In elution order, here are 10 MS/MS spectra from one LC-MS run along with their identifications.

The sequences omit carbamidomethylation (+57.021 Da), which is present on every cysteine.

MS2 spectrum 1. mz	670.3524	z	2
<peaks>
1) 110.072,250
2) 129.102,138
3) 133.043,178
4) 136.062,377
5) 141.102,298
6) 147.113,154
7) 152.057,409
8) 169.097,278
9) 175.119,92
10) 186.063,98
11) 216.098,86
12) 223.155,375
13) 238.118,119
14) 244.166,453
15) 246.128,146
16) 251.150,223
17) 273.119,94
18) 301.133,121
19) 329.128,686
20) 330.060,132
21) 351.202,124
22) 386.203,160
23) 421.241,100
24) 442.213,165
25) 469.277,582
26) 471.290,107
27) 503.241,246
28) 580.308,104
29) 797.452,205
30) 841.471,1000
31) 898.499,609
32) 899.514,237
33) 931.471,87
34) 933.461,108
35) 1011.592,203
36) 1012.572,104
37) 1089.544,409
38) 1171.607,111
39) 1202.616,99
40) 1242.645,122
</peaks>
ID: PACITSIQPGAPK
ID confidence: 0.99
Could also be: -
Intensity explained: 46%
Residues the ladder does not order: S6-Q8, P9-A11
Identified fragments: y1 147.11, y2 244.17, y5 469.28, y8 797.45, y9 898.50, y10 1011.59, y11 1171.61, y12 1242.65, b2 169.10, b3 329.13, b4 442.21, y1-H2O 129.10, y6-NH3 580.31, a2 141.10, a3 301.13, imm C(cam) 133.04

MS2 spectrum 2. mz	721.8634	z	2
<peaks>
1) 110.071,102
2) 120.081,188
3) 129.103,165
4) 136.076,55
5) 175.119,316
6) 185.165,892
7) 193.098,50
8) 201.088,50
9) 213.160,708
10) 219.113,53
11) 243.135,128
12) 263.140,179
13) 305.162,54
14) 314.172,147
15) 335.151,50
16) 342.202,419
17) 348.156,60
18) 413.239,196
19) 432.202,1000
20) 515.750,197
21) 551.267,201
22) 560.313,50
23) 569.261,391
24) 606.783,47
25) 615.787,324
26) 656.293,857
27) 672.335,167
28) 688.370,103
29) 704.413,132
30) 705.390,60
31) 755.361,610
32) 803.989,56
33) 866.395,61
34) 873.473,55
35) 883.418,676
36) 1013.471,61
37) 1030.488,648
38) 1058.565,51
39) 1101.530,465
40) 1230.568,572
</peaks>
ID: VLEAFQVSHPCR
ID confidence: 0.99
Could also be: -
Intensity explained: 92%
Residues the ladder does not order: none
Identified fragments: y1 175.12, y2 335.15, y3 432.20, y4 569.26, y5 656.29, y6 755.36, y7 883.42, y8 1030.49, y8(2+) 515.75, y9 1101.53, y9(2+) 551.27, y10 1230.57, y10(2+) 615.79, y11(2+) 672.34, b2 213.16, b3 342.20, b4 413.24, b5 560.31, b6 688.37, y7-NH3 866.40, y8-NH3 1013.47, y10-H2O(2+) 606.78, a2 185.17, int(EA) 201.09, int(AF) 219.11, int(LE) 243.14, int(LEA) 314.17, int(EAF) 348.16, imm H 110.07, imm F 120.08

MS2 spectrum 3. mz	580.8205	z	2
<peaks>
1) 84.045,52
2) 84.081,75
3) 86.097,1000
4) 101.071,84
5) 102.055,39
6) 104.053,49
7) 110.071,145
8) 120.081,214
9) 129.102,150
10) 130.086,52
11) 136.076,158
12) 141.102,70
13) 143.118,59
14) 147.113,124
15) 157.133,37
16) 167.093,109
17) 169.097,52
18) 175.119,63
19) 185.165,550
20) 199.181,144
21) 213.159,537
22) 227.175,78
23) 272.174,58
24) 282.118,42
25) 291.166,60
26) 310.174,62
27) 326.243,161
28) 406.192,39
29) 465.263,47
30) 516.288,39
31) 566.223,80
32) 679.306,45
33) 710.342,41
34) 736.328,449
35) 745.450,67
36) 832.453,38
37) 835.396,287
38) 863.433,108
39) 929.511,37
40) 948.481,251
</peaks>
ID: VLLVGLCDSGK
ID confidence: 0.99
Could also be: -
Intensity explained: 71%
Residues the ladder does not order: V1-L2, S9-G10
Identified fragments: y1 147.11, y3 291.17, y4 406.19, y5 566.22, y6 679.31, y7 736.33, y8 835.40, y9 948.48, b2 213.16, b3 326.24, y1-H2O 129.10, y1-NH3 130.09, a2 185.17, int(LL-CO) 199.18, int(LL) 227.18, imm K-NH3 84.08, imm L/I 86.10

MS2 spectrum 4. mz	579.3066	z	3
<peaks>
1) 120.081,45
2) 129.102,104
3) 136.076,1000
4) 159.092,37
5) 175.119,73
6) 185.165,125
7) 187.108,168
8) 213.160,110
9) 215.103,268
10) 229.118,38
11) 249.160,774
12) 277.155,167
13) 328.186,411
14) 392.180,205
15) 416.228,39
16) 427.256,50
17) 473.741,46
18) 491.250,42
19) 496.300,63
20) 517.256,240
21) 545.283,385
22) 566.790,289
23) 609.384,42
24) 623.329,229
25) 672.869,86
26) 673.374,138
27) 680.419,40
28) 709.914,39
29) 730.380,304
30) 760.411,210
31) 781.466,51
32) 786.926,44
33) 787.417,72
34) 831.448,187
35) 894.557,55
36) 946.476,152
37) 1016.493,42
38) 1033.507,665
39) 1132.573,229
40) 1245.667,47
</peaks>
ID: YLDVLVSDASKPSWR
ID confidence: 0.99
Could also be: -
Intensity explained: 92%
Residues the ladder does not order: P12-W14
Identified fragments: y1 175.12, y4 545.28, y5 673.37, y6 760.41, y7 831.45, y7(2+) 416.23, y8 946.48, y8(2+) 473.74, y9 1033.51, y9(2+) 517.26, y10 1132.57, y10(2+) 566.79, y11 1245.67, y11(2+) 623.33, y12(2+) 672.87, y13(2+) 730.38, y14(2+) 786.93, b2 277.16, b3 392.18, b4 491.25, y5-H2O(2+) 328.19, a2 249.16, int(VL-CO) 185.17, int(VS) 187.11, int(VL) 213.16, int(DV) 215.10, int(LD) 229.12, int(DVLV) 427.26, imm Y 136.08, imm W 159.09

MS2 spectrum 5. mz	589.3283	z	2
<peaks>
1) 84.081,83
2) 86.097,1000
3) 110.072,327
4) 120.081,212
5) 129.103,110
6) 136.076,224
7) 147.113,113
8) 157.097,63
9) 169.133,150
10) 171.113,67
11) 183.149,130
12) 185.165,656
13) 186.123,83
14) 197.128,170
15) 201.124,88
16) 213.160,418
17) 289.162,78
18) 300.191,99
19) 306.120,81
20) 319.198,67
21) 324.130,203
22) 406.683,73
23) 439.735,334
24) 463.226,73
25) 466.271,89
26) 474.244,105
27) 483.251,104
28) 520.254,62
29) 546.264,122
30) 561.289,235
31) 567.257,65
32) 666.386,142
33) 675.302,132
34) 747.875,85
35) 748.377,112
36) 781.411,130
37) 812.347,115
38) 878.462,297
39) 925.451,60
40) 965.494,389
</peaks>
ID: VLSPDSLFTAK
ID confidence: 0.99
Could also be: -
Intensity explained: 62%
Residues the ladder does not order: V1-L2, S6-L7, T9-A10
Identified fragments: y1 147.11, y3 319.20, y4 466.27, y6 666.39, y7 781.41, y8 878.46, y8(2+) 439.74, y9 965.49, y9(2+) 483.25, b2 213.16, b3 300.19, y1-H2O 129.10, y2-NH3 201.12, y9-H2O(2+) 474.24, a2 185.17, imm K-NH3 84.08, imm L/I 86.10, imm F 120.08

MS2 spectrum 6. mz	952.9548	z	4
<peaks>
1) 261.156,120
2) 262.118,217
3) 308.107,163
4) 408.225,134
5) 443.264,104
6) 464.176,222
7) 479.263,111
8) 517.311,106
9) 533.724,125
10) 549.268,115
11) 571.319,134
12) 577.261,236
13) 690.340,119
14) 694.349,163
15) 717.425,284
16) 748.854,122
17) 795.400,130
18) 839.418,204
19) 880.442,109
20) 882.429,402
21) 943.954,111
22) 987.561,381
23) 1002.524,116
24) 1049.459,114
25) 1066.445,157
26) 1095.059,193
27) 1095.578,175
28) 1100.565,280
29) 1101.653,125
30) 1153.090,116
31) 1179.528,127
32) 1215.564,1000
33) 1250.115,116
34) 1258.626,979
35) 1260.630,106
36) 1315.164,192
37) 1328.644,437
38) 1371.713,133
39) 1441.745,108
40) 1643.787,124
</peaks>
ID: FCQTCQQLLLPDDWGQHSEHQVLGNVSITQLR as its M+1 isotope
ID confidence: 0.85
Could also be: -
Intensity explained: 36%
Residues the ladder does not order: F1-C2, Q3-L8, P11-D13, W14-L23, G24-V26, S27-I28, T29-R32
Identified fragments: y4 517.31, y6 717.43, y9 987.56, y19(2+) 1095.06, y22(2+) 1258.63, y22(3+) 839.42, y23(2+) 1315.16, y24(2+) 1371.71, b2 308.11, b8 1066.45, b9 1179.53, y22-NH3(2+) 1250.12

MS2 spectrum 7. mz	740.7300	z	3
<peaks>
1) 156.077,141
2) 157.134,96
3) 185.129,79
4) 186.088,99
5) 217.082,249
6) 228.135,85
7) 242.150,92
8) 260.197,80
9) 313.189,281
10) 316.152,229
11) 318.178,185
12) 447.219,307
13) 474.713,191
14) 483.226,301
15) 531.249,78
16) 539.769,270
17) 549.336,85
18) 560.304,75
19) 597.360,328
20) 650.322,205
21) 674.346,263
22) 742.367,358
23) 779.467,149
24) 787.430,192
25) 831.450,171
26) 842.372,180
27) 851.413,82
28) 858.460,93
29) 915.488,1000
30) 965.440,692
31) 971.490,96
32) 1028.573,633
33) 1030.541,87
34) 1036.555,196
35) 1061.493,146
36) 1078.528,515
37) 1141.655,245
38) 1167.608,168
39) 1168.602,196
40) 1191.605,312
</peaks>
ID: GHLDNISNNLLIGAINIENGK as its M+1 isotope
ID confidence: 0.90
Could also be: -
Intensity explained: 66%
Residues the ladder does not order: G1-I6, S7-N9, N19-K21
Identified fragments: y3 318.18, y4 447.22, y5 560.30, y6 674.35, y7 787.43, y8 858.46, y9 915.49, y10 1028.57, y11 1141.66, b6 650.32, b9 965.44, b9(2+) 483.23, b10 1078.53, b10(2+) 539.77, b11 1191.61, b9-NH3(2+) 474.71, b10-NH3 1061.49, b10-NH3(2+) 531.25, int(AI-CO) 157.13, int(AI) 185.13, int(NI) 228.14, int(IGA) 242.15

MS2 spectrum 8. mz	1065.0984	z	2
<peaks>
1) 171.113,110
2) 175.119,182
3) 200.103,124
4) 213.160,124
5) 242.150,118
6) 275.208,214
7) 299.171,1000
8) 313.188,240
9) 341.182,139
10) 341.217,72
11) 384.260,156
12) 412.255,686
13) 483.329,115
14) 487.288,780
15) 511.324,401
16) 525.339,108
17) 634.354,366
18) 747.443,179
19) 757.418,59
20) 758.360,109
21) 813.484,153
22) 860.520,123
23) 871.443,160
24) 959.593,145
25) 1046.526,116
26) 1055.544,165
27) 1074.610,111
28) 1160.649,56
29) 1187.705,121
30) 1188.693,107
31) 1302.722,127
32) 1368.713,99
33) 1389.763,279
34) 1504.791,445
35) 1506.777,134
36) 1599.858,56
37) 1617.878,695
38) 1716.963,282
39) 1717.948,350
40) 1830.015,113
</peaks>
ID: VAQLVIDSDLDVLLFPDKK as its M+1 isotope
ID confidence: 0.90
Could also be: -
Intensity explained: 77%
Residues the ladder does not order: V1-A2, P16-D17
Identified fragments: y2 275.21, y4 487.29, y5 634.35, y6 747.44, y7 860.52, y8 959.59, y9 1074.61, y10 1187.71, y11 1302.72, y12 1389.76, y13 1504.79, y14 1617.88, y16 1830.02, b2 171.11, b3 299.17, b4 412.26, b5 511.32, y14-H2O 1599.86, a4 384.26, a5 483.33, int(AQ) 200.10, int(LV) 213.16, int(QL) 242.15, int(AQL) 313.19, int(PDK) 341.18, int(QLV) 341.22

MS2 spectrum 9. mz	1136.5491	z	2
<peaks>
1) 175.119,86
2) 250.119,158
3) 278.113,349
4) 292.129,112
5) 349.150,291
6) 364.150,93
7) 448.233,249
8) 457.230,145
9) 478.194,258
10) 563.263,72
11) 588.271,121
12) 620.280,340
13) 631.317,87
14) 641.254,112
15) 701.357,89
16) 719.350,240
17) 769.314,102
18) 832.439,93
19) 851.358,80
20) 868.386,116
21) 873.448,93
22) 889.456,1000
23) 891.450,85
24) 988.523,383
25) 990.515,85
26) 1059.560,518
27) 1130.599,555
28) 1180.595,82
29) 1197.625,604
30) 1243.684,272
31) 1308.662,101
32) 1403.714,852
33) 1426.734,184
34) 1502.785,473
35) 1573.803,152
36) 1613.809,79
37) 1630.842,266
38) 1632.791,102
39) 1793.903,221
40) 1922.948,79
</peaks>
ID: NYAEYQVCLAAVGLVGDLCR as its M+1 isotope
ID confidence: 0.90
Could also be: -
Intensity explained: 79%
Residues the ladder does not order: N1-Y2, L18-C19
Identified fragments: y1 175.12, y3 448.23, y4 563.26, y5 620.28, y6 719.35, y7 832.44, y8 889.46, y9 988.52, y10 1059.56, y11 1130.60, y12 1243.68, y13 1403.71, y14 1502.79, y15 1630.84, y16 1793.90, y17 1922.95, b2 278.11, b3 349.15, b4 478.19, b5 641.25, b6 769.31, b7 868.39, y15-NH3 1613.81, b7-NH3 851.36, a2 250.12, int(YQ) 292.13, int(YAE) 364.15

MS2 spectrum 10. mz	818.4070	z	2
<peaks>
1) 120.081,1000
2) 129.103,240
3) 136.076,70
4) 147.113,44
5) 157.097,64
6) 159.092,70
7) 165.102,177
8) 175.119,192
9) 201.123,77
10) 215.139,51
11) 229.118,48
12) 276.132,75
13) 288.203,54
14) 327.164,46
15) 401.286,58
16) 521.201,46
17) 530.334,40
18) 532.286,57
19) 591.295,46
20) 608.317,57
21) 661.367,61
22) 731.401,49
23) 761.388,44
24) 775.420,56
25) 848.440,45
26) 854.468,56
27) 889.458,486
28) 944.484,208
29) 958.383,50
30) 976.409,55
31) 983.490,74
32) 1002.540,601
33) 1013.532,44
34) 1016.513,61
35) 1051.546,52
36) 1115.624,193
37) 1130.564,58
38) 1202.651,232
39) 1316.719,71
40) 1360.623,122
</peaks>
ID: N(deam)GFNSLLNNMELIR
ID confidence: 0.85
Could also be: -
Intensity explained: 62%
Residues the ladder does not order: N1-F3
Identified fragments: y1 175.12, y2 288.20, y3 401.29, y4 530.33, y5 661.37, y6 775.42, y7 889.46, y8 1002.54, y9 1115.62, y10 1202.65, y11 1316.72, b5 521.20, int(SL) 201.12, imm F 120.08

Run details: Source organism: Homo sapiens. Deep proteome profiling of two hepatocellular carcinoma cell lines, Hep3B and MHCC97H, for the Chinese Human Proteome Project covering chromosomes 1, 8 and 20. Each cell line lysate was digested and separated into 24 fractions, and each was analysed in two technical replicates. The sample: run type: fraction series; strain: Hep3B; material: cells; health: hepatocellular carcinoma; method: Q Exactive, data-dependent LC-MS/MS; fraction: fraction 13. Fragmentation was done with HCD.